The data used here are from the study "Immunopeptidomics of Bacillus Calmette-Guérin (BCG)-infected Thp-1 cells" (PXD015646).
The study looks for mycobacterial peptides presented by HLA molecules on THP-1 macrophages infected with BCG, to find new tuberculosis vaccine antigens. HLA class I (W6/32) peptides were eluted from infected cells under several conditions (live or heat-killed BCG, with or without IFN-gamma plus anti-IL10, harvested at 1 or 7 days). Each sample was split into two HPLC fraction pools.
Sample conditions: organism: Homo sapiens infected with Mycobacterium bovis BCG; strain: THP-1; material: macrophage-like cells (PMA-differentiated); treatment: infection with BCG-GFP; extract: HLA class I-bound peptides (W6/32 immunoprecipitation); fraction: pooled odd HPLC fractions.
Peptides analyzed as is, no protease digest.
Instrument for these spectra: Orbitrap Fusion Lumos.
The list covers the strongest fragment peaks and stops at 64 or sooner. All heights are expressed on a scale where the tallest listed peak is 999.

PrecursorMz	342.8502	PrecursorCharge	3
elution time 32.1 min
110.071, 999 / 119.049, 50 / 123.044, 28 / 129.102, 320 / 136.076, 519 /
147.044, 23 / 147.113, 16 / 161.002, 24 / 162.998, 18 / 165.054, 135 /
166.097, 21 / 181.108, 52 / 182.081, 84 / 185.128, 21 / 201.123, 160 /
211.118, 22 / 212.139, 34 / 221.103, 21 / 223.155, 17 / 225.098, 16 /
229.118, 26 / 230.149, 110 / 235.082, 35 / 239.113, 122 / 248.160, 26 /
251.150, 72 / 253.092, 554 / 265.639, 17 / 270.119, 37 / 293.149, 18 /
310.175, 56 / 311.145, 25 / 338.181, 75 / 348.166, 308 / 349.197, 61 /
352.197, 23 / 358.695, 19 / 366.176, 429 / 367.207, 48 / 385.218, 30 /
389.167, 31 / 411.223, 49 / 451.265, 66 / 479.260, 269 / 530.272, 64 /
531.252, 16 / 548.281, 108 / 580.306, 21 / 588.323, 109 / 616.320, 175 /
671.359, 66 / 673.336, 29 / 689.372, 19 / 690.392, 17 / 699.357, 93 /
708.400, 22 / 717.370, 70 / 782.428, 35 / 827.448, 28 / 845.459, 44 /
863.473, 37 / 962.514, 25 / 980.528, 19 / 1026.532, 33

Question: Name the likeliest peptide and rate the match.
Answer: HDILHTKY (secure, 99%)

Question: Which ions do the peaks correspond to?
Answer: 110.071 (imm H), 253.092 (b2), 136.076 (imm Y), 366.176 (b3), 348.166 (b3-H2O), 479.260 (b4), 616.320 (b5), 201.123 (int(DI-CO)), 239.113 (int(HT)), 230.149 (int(TK)), 588.323 (a5), 548.281 (y4), 699.357 (b6-H2O), 182.081 (y1), 338.181 (a3), 251.150 (int(LH)), 717.370 (b6), 451.265 (a4), 530.272 (y4-H2O), 349.197 (int(HTK-H2O)), 310.175 (y2), 411.223 (y3), 367.207 (int(HTK)), 845.459 (b7), 235.082 (b2-H2O), 212.139 (int(TK-H2O)), 1026.532 (precursor), 827.448 (b7-H2O), 229.118 (int(DI)), 352.197 (int(LHT)), 211.118 (int(HT-CO)), 221.103 (int(HT-H2O)), 689.372 (a6), 293.149 (y2-NH3), 223.155 (int(LH-CO)), 265.639 (y4-H2O 2+), 531.252 (y4-NH3), 225.098 (a2)